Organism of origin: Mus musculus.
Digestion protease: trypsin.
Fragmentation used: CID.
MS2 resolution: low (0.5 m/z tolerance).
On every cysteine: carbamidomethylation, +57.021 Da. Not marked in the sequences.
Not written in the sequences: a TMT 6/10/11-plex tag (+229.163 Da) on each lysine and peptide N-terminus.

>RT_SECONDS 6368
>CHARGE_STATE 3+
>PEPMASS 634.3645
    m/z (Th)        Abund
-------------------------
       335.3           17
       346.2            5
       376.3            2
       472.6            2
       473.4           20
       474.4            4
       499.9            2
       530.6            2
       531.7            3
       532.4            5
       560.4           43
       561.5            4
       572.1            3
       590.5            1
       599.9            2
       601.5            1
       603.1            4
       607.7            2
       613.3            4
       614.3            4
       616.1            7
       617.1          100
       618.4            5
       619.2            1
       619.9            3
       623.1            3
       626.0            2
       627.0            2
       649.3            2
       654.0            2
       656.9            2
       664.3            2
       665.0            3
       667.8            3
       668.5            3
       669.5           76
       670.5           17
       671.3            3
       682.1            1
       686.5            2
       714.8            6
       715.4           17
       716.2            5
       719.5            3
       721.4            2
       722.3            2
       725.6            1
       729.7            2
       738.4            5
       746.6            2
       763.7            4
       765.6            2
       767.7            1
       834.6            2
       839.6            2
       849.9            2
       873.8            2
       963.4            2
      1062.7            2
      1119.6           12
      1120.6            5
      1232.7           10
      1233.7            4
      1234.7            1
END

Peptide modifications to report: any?
Negative.

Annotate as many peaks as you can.
y4++ = 335.3, y1 = 376.3, y2 = 473.4, y2 M+1 = 474.4, b9++ = 560.4, b10++ = 617.1, y4 = 669.5, y4 M+1 = 670.5, b13++ = 763.7, y5-NH3 = 765.6, b6 = 834.6, b7 = 963.4, b9 = 1119.6, b9 M+1 = 1120.6, b10 = 1232.7, b10 M+1 = 1233.7

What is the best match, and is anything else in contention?
  SMEGSIEVGIPVPK (near certain)

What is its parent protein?
Methylcrotonoyl-CoA carboxylase subunit alpha, mitochondrial (Mccc1, Q99MR8), residues 618 to 631.

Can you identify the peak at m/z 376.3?
m/z 376.3: y1, the last residue (K), charge 1+.

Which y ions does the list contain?
y1, y2 and y4.